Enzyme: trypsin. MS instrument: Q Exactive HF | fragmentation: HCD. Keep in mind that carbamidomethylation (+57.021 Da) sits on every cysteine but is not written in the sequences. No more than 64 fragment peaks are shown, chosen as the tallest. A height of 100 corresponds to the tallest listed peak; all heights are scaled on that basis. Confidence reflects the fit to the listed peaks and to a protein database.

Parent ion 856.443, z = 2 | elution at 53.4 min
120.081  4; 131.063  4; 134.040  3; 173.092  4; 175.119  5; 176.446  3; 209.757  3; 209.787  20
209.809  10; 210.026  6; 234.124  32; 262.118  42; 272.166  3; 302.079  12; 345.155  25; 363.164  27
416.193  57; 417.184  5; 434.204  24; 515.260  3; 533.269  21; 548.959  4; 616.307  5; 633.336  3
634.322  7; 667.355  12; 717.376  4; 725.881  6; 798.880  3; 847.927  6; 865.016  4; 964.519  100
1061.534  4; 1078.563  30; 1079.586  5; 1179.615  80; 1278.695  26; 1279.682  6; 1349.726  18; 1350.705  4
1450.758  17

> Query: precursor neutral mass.
Taking the proton mass 1.00728 off the m/z and then multiplying by 2 gives 1710.871 Da.

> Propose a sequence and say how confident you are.
NFTAVTNPTVNSYKR
P(correct): 99%

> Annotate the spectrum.
m/z 175.119: y1 +R
m/z 667.355: y5
m/z 964.519: y8 +PTV
m/z 1078.563: y9 +N
m/z 1179.615: y10 +T
m/z 1278.695: y11 +V
m/z 1349.726: y12 +A
m/z 1450.758: y13 +T
m/z 725.881: y13++
m/z 262.118: b2 +NF
m/z 363.164: b3 +T
m/z 434.204: b4 +A
m/z 533.269: b5 +V
m/z 634.322: b6 +T
m/z 1061.534: y9-NH3
m/z 717.376: y13-NH3++
m/z 345.155: b3-H2O
m/z 416.193: b4-H2O
m/z 417.184: b4-NH3
m/z 515.260: b5-H2O
m/z 616.307: b6-H2O
m/z 234.124: a2
m/z 847.927: precursor-NH3++
m/z 173.092: internal-TA
m/z 120.081: imm F